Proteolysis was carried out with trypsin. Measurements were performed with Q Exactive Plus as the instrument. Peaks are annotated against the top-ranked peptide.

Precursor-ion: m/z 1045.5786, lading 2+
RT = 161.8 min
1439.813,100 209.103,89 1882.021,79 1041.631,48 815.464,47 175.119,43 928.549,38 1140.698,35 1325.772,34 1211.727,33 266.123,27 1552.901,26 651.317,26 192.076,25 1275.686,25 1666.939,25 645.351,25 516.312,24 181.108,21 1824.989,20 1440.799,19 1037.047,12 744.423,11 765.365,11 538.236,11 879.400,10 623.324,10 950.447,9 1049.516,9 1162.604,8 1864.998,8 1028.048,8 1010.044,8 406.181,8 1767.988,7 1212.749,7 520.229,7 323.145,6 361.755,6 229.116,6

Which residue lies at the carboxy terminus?
R (arginine).

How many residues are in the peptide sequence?
A total of 20 residues.

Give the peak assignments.
175.119 y1
516.312 y4
645.351 y5
744.423 y6
815.464 y7
928.549 y8
1041.631 y9
1140.698 y10
1211.727 y11
1325.772 y12
1439.813 y13
1552.901 y14
1666.939 y15
1767.988 y16
1824.989 y17
1882.021 y18
1010.044 y19 2+
209.103 b2
266.123 b3
323.145 b4
538.236 b6
651.317 b7
765.365 b8
879.400 b9
950.447 b10
1049.516 b11
1162.604 b12
1275.686 b13
1864.998 y18-NH3
406.181 b5-H2O
520.229 b6-H2O
181.108 a2
623.324 a7
1037.047 parent-NH3 2+
229.116 VE internal

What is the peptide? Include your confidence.
AHGGTNINNAVLLAVELLDR (0.90)

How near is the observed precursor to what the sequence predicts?
Error in ppm: +7.0 (calculated m/z 1045.5713).

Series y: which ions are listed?
y1, y4, y5, y6, y7, y8, y9, y10, y11, y12, y13, y14, y15, y16, y17, y18 and y19.

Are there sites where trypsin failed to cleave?
None were missed.